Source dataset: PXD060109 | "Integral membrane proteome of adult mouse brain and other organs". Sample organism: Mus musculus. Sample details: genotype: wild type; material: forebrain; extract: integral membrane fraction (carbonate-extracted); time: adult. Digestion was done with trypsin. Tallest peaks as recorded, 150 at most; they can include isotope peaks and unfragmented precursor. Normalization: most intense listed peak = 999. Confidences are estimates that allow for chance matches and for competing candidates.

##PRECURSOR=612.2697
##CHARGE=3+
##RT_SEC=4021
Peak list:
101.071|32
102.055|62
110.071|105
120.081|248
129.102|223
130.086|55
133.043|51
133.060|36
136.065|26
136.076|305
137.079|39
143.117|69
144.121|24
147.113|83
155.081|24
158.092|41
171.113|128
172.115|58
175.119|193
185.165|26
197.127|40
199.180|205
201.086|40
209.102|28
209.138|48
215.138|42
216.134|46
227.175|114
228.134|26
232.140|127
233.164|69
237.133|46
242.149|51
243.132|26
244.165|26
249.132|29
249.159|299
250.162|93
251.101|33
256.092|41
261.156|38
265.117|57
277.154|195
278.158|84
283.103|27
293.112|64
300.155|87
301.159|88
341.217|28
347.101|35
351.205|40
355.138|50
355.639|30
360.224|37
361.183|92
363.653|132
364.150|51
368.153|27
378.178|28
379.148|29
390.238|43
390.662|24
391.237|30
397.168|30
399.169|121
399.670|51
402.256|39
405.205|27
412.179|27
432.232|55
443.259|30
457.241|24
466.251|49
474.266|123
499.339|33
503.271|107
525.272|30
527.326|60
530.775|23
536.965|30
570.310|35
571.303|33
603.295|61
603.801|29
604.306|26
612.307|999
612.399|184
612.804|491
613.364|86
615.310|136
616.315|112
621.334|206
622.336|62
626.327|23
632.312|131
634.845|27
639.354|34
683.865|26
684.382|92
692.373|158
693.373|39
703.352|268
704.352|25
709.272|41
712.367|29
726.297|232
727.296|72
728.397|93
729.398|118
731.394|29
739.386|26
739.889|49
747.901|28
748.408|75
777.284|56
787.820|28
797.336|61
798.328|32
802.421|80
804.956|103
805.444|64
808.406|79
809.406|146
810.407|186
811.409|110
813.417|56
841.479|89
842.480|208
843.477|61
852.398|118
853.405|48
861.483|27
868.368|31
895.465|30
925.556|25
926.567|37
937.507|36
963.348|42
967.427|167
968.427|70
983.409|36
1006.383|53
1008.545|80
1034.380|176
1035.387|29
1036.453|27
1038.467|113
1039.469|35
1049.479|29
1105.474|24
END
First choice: HVC(+57.02)TNNAADC(+57.02)AFLEGR (99%)
PTMs: carbamidomethylation on C3 and carbamidomethylation on C10
Elemental formula: C74H115N25O26S2
Calculated mass: 1833.7887 Da
Precursor mass error: -0.8 ppm
Intensity explained: 27%
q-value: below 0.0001
Source protein: Plexin-A1 (Plxna1, P70206)
Measured neutral mass: 1833.787 Da
Matched peaks: immonium E = 102.055, immonium H = 110.071, immonium F = 120.081, immonium C(cam) = 133.043, y1-NH3 = 158.092, y1 = 175.119, a2 = 209.138, y2 = 232.140, b2 = 237.133, internal LEG = 300.155, internal ADC(+57.02) = 347.101, b6-NH3(2+) = 355.138, b6-NH3(2+) isotope = 355.639, y3 = 361.183, b6(2+) = 363.653, b7-NH3(2+) = 390.662, b3 = 397.168, b7(2+) = 399.169, b7(2+) isotope = 399.670, y4-NH3 = 457.241, y4 = 474.266, y5 = 621.334, y5 isotope = 622.336, y6 = 692.373, y6 isotope = 693.373, b6-NH3 = 709.272, b6 = 726.297, b6 isotope = 727.296, b7 = 797.336, y7 = 852.398, y7 isotope = 853.405, b8 = 868.368, y8 = 967.427, y8 isotope = 968.427, b9 = 983.409, y9 = 1038.467, y9 isotope = 1039.469